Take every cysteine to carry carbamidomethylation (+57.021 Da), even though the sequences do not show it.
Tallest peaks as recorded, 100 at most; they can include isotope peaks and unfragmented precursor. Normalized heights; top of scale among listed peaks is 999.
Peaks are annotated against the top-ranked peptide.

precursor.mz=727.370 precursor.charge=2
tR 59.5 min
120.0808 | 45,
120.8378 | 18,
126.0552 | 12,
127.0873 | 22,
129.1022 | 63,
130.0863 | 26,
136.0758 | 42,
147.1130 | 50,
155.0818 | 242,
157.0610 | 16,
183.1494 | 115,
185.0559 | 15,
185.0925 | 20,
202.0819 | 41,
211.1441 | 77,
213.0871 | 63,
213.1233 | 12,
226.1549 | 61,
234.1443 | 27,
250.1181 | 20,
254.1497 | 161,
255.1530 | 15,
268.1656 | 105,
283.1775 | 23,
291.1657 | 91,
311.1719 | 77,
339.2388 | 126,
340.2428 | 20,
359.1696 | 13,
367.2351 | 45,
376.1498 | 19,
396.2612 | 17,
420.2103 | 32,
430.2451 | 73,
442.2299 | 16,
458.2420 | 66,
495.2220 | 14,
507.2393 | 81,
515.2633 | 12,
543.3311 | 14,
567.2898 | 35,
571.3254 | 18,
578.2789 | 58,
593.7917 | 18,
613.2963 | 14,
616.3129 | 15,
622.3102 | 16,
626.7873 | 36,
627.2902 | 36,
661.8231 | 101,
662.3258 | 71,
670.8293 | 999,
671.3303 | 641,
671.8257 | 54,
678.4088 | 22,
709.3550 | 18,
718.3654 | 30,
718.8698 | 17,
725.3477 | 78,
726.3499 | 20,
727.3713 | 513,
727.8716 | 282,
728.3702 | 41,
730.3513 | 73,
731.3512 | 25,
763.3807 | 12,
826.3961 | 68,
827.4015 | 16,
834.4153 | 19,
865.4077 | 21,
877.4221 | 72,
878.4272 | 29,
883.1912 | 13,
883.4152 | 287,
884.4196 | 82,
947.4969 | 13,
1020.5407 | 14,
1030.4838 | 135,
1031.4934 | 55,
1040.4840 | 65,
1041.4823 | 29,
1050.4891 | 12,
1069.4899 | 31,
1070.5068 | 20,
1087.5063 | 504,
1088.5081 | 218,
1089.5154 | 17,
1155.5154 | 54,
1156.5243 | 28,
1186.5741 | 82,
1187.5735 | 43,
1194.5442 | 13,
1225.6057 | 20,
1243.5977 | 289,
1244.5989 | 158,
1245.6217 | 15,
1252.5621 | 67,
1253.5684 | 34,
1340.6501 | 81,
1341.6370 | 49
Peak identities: 147.1130: y(1); 234.1443: y(2); 291.1657: y(3); 420.2103: y(4); 507.2393: y(5); 578.2789: y(6); 725.3477: y(7); 826.3961: y(8); 883.4152: y(9); 1030.4838: y(10); 1087.5063: y(11); 1186.5741: y(12); 593.7917: y(12) 2+; 1243.5977: y(13); 1340.6501: y(14); 670.8293: y(14) 2+; 211.1441: b(2); 268.1656: b(3); 367.2351: b(4); 571.3254: b(6); 947.4969: b(10); 129.1022: y(1)-H2O; 130.0863: y(1)-NH3; 865.4077: y(9)-H2O; 1069.4899: y(11)-H2O; 613.2963: y(13)-H2O 2+; 661.8231: y(14)-H2O 2+; 183.1494: a(2); 339.2388: a(4); 543.3311: a(6); 718.3654: parent-H2O 2+; 727.3713: parent 2+; 127.0873: internal PG-CO; 155.0818: internal PG; 254.1497: internal PGV; 311.1719: internal PGVG; 458.2420: internal PGVGF; 515.2633: internal PGVGFG; 120.0808: imm(F); 255.1530: internal PGV M+1; 340.2428: a(4) M+1; 662.3258: y(14)-H2O 2+ M+1; 671.3303: y(14) 2+ M+1; 671.8257: y(14) 2+ M+2; 718.8698: parent-H2O 2+ M+1; 726.3499: y(7) M+1; 727.8716: parent 2+ M+1; 728.3702: parent 2+ M+2; 827.4015: y(8) M+1; 884.4196: y(9) M+1; 1031.4934: y(10) M+1; 1088.5081: y(11) M+1; 1089.5154: y(11) M+2; 1187.5735: y(12) M+1; 1244.5989: y(13) M+1
Matches:
#1 IPGVGFGTFASEGSK (99%)
Chemical formula: C66H100N16O21
Calculated mass: 1452.7249 Da
Share of listed intensity explained: 83%
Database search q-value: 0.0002
Organism: Aspergillus oryzae

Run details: The study covers Lathyrus oleraceus and Aspergillus oryzae RIB40. Recorded for this sample: material: aqueous extract of colonized pea; time: 7 days; medium: whole yellow pea (solid-state fermentation). Proteins were digested with trypsin. Analysis was carried out on Orbitrap Exploris 480.